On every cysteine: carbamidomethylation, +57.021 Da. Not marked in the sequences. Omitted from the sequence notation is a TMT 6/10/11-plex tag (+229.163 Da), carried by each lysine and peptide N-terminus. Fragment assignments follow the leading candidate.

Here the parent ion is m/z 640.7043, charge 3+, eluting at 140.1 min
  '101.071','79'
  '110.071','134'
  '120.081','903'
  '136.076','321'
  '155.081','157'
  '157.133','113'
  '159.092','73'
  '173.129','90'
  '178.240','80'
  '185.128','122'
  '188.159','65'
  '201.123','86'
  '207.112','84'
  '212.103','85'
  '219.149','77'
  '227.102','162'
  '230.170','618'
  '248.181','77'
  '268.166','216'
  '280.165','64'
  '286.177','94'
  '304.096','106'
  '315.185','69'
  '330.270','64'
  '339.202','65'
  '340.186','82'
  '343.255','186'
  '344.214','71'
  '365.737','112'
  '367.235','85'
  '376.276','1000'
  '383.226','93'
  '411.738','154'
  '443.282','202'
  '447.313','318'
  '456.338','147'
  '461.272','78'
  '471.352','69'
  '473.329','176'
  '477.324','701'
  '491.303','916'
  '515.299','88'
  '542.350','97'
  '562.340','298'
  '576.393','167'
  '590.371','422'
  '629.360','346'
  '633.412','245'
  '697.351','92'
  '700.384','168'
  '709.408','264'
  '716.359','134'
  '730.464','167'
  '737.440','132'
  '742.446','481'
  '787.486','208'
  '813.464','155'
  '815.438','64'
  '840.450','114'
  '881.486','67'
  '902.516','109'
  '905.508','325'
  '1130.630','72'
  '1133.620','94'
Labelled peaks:
376.276  y1 +K
477.324  y2 +T
576.393  y3 +V
633.412  y4 +G
730.464  y5 +P
365.737  y5(2+)
787.486  y6 +G
902.516  y7 +D
344.214  b1 +N
443.282  b2 +V
629.360  b3 +W
742.446  b4 +I
905.508  b5 +Y
1133.620  b7 +LD
212.103  internal GPG
136.076  immonium Y
159.092  immonium W
230.170  tag ion
Candidate: NVWIYLDGPGVTK
Match confidence: very strong
PTMs: only the fixed ones | Monoisotopic mass: 1919.0922 Da | Matched intensity: 42% | Backbone bonds with an ion: 12 of 12 | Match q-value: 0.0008 | From protein: Transglutaminase-like domain-containing protein (F13A1, A0ABI7ZQ87) | Species: Felis catus | Measured neutral mass: 1919.091 Da | Order taken from the database: none

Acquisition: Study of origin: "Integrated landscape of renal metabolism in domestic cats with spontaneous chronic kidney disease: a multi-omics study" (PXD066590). The sample analysed here came from Felis catus. Proteolysis was carried out with trypsin. The mass spectrometer used for acquisition was Orbitrap Fusion Lumos.